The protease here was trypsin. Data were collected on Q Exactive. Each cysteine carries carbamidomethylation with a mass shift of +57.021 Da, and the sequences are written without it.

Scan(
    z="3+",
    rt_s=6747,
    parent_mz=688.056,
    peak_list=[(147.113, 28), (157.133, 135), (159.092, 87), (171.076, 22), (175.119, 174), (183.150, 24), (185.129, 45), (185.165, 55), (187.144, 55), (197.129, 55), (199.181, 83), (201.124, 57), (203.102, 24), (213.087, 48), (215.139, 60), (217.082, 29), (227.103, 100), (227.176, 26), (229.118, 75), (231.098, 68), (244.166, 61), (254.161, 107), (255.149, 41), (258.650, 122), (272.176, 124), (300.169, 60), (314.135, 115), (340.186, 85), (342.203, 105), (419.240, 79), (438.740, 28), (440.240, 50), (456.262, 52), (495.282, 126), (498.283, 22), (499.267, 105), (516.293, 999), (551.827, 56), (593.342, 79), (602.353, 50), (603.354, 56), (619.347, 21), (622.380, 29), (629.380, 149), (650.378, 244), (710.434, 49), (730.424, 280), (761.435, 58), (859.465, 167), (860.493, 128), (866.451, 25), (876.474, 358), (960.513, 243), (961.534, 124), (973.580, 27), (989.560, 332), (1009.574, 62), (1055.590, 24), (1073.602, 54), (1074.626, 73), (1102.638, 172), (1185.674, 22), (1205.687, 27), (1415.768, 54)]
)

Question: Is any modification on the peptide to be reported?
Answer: Modifications to report: none.

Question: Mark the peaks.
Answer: y1 at 175.12, y3 at 419.24, y4 at 516.29, y4(2+) at 258.65, y5 at 629.38, y6 at 730.42, y7 at 859.47, y8 at 960.51, y9 at 1073.60, b2 at 254.16, b3 at 440.24, b5 at 650.38, b7 at 876.47, b7(2+) at 438.74, b8 at 989.56, b8(2+) at 495.28, b9 at 1102.64, b9(2+) at 551.83, b10(2+) at 602.35, y4-18 at 498.28, y4-17 at 499.27, y9-18 at 1055.59, b10-18 at 1185.67, b10-18(2+) at 593.34, b12-18 at 1415.77, a5 at 622.38, internal-LT-28 at 187.14, internal-LT-18 at 197.13, internal-LL-28 at 199.18, internal-TE-28 at 203.10, internal-TE-18 at 213.09, internal-LT at 215.14, internal-PE at 227.10, internal-LL at 227.18, internal-TE at 231.10, internal-LPE at 340.19, imm(W) at 159.09

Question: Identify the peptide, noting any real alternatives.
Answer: RPWPLPELLTETLPPFR
Assignment confidence: 0.99
Lower-ranked matches: none

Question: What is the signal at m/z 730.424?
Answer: Identity of m/z 730.424: y6 - the last 6 residues (TLPPFR), charge 1+.

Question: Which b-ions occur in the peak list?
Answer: b2, b3, b5, b7, b8, b9 and b10.

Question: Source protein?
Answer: Ig domain protein (MXAN_5098, Q1D271), residues 520 to 536.

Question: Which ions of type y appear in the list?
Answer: y1, y3, y4, y5, y6, y7, y8 and y9.